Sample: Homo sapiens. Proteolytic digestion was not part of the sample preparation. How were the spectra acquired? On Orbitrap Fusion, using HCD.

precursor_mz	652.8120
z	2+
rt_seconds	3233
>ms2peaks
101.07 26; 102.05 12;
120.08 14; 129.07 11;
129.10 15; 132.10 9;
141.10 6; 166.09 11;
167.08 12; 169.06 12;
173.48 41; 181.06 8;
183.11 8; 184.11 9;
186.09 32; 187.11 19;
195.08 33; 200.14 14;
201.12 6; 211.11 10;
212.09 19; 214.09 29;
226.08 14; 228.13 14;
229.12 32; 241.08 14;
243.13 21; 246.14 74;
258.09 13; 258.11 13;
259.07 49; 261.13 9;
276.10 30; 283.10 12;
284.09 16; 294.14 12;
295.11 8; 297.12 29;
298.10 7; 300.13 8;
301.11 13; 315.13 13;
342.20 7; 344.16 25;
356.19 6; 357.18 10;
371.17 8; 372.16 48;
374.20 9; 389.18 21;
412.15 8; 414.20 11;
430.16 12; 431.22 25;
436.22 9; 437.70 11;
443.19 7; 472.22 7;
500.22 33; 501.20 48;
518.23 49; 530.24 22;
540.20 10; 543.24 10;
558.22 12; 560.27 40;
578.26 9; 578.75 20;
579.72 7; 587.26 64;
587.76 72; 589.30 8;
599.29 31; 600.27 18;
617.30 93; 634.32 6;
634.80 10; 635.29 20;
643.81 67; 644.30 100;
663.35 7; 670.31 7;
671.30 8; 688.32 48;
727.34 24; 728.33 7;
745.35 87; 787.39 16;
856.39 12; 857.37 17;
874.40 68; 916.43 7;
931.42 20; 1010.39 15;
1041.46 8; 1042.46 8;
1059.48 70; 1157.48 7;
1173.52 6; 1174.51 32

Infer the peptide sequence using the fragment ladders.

Neutral mass 1303.609 Da (precursor m/z 652.8120, 2+).

y ions, from the C-terminus, starting at water plus a proton (19.018):
y1 132.10: +113.08 = L/I
y2 246.14: +114.04 = N
y3 374.20: +128.06 = Q
y4 431.22: +57.02 = G
y5 560.27: +129.05 = E
y6 688.32: +128.05 = Q
y7 787.39: +99.07 = V
y8 916.43: +129.04 = E
Difference between MH+ and the last y ion: 388.19 = residues not identified by this step

Stepping through the b ions from the N-terminus, beginning from a proton (1.007):
b2 276.10: +275.09 = a gap (could be M(+15.99) + Q, in either order)
b3 389.18: +113.08 = L/I
b4 518.23: +129.05 = E
b5 617.30: +99.07 = V
b6 745.35: +128.05 = Q
b7 874.40: +129.05 = E
b8 931.42: +57.02 = G
b9 1059.48: +128.06 = Q
b10 1173.52: +114.04 = N
The last b ion falls 113.09 short of MH+ minus water, which corresponds to L/I

Sequence with mass gaps: [275.09]LEVQEGQNL. Mass does not tell L from I, so L stands for either.

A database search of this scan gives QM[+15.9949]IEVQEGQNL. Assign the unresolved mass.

- QM[+15.9949]: calculated 275.094, observed 275.09
The whole peptide comes to 1303.608 Da, against 1303.609 measured.

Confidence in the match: confident
Peak identities: 101.07 a(1); 102.05 imm. E; 132.10 y(1); 186.09 GQ internal; 228.13 y(2)-H2O; 229.12 y(2)-NH3; 243.13 IE internal; 246.14 y(2); 258.09 b(2)-H2O; 258.11 QE internal; 259.07 b(2)-NH3; 261.13 M[+15.9949]I internal; 276.10 b(2); 297.12 QEG-H2O internal; 300.13 GQN internal; 315.13 QEG internal; 342.20 IEV internal; 356.19 y(3)-H2O; 357.18 y(3)-NH3; 371.17 b(3)-H2O; 372.16 b(3)-NH3; 374.20 y(3); 389.18 b(3); 414.20 y(4)-NH3; 431.22 y(4); 443.19 QEGQ internal; 500.22 b(4)-H2O; 501.20 b(4)-NH3; 518.23 b(4); 543.24 y(5)-NH3; 560.27 y(5); 589.30 a(5); 599.29 b(5)-H2O; 600.27 b(5)-NH3; 617.30 b(5); 643.81 prec-H2O^2; 644.30 prec-NH3^2; 670.31 y(6)-H2O; 671.30 y(6)-NH3; 688.32 y(6); 727.34 b(6)-H2O; 728.33 b(6)-NH3; 745.35 b(6); 787.39 y(7); 856.39 b(7)-H2O; 857.37 b(7)-NH3; 874.40 b(7); 916.43 y(8); 931.42 b(8); 1041.46 b(9)-H2O; 1042.46 b(9)-NH3; 1059.48 b(9); 1173.52 b(10)